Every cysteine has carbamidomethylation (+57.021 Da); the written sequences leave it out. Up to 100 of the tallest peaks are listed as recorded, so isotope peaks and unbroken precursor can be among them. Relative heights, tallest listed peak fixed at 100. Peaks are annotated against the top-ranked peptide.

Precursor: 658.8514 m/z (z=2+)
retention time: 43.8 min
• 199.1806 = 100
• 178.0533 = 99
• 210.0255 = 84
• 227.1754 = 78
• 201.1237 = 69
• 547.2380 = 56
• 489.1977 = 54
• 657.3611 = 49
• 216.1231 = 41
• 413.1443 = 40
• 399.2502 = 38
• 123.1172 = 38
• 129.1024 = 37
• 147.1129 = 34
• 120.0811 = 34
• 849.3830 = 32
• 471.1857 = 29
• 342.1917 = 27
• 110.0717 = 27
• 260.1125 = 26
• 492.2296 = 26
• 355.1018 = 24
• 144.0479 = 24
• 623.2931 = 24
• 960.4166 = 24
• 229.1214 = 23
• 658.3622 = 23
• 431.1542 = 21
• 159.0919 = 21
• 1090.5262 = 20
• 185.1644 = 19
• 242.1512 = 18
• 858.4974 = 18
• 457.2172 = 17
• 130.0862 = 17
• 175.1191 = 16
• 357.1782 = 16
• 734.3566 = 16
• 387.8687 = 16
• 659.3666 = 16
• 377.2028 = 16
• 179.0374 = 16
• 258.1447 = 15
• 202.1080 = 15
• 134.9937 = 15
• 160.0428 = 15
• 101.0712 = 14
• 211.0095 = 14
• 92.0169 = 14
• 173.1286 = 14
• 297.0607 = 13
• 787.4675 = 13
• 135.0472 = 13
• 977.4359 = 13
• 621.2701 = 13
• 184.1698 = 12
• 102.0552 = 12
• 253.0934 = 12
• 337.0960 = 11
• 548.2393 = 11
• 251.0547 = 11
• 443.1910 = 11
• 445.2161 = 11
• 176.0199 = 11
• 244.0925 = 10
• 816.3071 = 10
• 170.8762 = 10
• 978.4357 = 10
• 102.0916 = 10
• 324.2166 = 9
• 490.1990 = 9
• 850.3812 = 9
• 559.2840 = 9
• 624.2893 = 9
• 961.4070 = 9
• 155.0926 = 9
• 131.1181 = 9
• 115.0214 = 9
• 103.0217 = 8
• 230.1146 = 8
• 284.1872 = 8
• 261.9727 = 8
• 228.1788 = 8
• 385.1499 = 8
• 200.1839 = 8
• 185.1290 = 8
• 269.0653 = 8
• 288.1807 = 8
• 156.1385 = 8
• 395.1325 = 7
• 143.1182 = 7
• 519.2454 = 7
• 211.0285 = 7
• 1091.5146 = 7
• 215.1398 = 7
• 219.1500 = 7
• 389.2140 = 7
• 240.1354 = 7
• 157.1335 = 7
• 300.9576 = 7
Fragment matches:
m/z 199.1806: a2
m/z 227.1754: b2
m/z 129.1024: y1-18
m/z 147.1129: y1
m/z 849.3830: y7
m/z 492.2296: y4
m/z 960.4166: y8-17
m/z 1090.5262: y9
m/z 130.0862: y1-17
m/z 357.1782: int(IQD)
m/z 734.3566: y6
m/z 377.2028: y3
m/z 258.1447: y2-18
m/z 101.0712: imm. Q
m/z 977.4359: y8
m/z 621.2701: y5
m/z 102.0552: imm. E
m/z 978.4357: y8 13C
m/z 850.3812: y7 13C
m/z 228.1788: b2 13C
m/z 200.1839: a2 13C
Putative peptide: LLIQDLEDTEK
How sure: 0.99
PTMs: none
Formula: C57H97N13O22
Calculated monoisotopic mass: 1315.6871 Da
Error: +0.9 ppm
Bond coverage: 8 of 10
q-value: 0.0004
Measured neutral mass: 1315.688 Da
Order not shown by the fragments: T9-E10

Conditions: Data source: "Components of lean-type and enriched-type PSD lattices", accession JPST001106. Recorded for this sample: organism: Rattus norvegicus. Proteins were cut into peptides with trypsin. Measured on Q Exactive (HCD).